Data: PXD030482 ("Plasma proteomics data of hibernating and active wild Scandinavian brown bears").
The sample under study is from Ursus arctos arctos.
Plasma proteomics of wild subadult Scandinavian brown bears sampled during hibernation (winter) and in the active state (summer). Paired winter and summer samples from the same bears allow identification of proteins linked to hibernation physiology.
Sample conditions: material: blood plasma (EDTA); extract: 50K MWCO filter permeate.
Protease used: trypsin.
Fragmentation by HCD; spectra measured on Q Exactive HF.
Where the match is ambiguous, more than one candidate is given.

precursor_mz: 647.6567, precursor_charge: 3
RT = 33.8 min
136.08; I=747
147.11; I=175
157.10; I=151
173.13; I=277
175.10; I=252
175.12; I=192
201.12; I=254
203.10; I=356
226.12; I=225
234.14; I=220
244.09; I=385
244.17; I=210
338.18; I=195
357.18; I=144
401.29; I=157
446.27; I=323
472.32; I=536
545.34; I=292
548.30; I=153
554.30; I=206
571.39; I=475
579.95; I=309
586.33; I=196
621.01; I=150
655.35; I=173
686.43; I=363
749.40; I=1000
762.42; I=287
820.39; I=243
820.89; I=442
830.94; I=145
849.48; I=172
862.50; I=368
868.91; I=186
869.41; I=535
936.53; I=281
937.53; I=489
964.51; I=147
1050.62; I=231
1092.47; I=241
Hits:
* TEGIHEFYDYDVALIR	very likely
Modifications: none
Chemical formula: C89H129N21O28
Precursor mass error: +8.6 ppm
Backbone bonds with an ion: 7 of 15
Stretches of unproven order: T1-Y8
Peak assignments: immonium Y 136.08, y4+ 472.32, y5+ 571.39, y6+ 686.43, a2+ 203.10, b9+ 1092.47, y1+ 175.12, y7+ 849.48, y3+ 401.29, y8+ 964.51